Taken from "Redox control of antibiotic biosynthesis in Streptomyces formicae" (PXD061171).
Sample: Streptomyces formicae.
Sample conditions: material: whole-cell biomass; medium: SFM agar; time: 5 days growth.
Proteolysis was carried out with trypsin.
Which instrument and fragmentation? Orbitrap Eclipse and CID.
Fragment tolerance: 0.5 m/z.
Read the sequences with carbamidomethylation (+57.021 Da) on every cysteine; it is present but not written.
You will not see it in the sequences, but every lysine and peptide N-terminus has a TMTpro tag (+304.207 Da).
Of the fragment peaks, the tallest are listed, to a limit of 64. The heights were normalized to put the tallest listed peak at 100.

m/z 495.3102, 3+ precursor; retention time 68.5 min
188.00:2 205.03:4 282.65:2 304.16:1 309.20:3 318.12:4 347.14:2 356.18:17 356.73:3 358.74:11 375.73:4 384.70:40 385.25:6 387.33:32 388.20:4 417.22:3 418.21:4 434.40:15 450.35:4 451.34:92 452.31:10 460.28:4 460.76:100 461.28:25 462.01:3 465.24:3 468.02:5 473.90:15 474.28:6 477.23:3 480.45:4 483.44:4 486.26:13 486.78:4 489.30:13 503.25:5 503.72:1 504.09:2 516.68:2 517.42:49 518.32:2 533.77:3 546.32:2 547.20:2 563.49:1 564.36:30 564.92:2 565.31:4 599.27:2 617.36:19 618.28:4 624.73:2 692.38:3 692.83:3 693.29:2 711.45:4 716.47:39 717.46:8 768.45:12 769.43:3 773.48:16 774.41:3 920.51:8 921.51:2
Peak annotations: 356.18: y3(2+), 358.74: b4(2+), 384.70: y4(2+), 387.33: b5(2+), 434.40: y5(2+), 451.34: y1, 452.31: y1+i, 460.76: b6(2+), 486.26: b2-H2O, 489.30: parent-H2O(3+), 517.42: b7(2+), 564.36: y2, 617.36: b3, 618.28: b3+i, 711.45: y3, 716.47: b4, 717.46: b4+i, 768.45: y4, 769.43: y4+i, 773.48: b5, 774.41: b5+i, 920.51: b6, 921.51: b6+i
Proposed peptides:
1) AQLVGM[+15.9949]LK (confident)
Modified residues: oxidation on M6
Formula: C54[13C]14H120N12[15N]4O17S
Monoisotopic mass: 1482.9089 Da
Mass error: -0.1 ppm
Bonds covered: 5 of 7
From protein: Putative tellurium resistance protein (KY5_7943c, A0A291QML5)
Precursor neutral mass: 1482.909 Da
Order not fixed by the main ion series: A1-L3